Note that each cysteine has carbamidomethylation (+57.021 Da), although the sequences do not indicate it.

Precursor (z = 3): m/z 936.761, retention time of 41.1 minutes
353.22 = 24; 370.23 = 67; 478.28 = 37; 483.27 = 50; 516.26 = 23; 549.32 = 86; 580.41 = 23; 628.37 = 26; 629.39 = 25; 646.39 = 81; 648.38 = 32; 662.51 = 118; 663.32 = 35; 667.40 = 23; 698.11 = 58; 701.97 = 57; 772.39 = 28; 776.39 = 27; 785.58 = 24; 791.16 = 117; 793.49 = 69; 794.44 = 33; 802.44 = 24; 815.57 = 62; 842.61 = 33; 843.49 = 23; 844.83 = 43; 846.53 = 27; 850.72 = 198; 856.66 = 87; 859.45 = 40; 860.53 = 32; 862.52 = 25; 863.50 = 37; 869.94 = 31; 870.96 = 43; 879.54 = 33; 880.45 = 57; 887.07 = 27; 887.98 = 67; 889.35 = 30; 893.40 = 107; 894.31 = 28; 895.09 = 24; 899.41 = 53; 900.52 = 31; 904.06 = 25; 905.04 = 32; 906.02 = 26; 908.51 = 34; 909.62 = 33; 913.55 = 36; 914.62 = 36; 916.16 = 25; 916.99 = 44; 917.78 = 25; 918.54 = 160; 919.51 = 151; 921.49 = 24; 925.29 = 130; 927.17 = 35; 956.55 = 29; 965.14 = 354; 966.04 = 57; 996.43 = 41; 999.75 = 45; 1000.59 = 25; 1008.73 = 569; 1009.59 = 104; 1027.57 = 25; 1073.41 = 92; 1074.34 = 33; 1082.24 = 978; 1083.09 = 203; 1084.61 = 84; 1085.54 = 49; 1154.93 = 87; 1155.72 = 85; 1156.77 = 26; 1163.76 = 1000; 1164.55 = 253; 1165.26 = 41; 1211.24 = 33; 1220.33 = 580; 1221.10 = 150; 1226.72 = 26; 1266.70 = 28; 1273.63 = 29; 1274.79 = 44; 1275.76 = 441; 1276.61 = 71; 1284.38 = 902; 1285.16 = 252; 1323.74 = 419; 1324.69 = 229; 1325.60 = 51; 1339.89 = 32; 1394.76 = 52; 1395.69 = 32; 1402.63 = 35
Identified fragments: y(6) = 772.39; y(7) = 859.45; y(8) = 996.43; y(10) = 1273.63; y(11) = 1402.63; y(11)^2 = 701.97; y(14)^2 = 879.54; y(16)^2 = 965.14; y(17)^2 = 1008.73; y(18)^2 = 1082.24; y(19)^2 = 1163.76; y(20)^2 = 1220.33; y(21)^2 = 1284.38; y(21)^3 = 856.66; b(3) = 370.23; b(4) = 483.27; b(5) = 646.39; b(6) = 793.49; b(7) = 880.45; y(22)-H2O^3 or y(22)-NH3^3 = 893.40; y(18)-NH3^2 or y(18)-H2O^2 = 1073.41; y(19)-H2O^2 or y(19)-NH3^2 = 1154.93; b(6) 13C = 794.44
Sequence: IQQLYFSGNQNIENYHSTCSYNK (confidence 0.99)
Modifications: only the fixed ones
Molecular formula: C122H178N34O41S
Monoisotopic mass: 2807.2609 Da
Intensity explained: 51%
Cleavages seen: 12 of 22
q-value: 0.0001
Organism: Chlamydomonas reinhardtii
Stretches of unproven order: I1-Q2, G8-N9, Q10-I12, N14-Y15, T18-K23

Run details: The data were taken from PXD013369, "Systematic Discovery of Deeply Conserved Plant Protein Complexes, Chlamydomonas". The sample was obtained from Chlamydomonas reinhardtii. Sample details: run type: fraction series; material: whole cells; fraction: 50. The enzyme used for digestion was trypsin. Fragmentation was carried out by CID. MS2 resolution: low (0.5 m/z tolerance).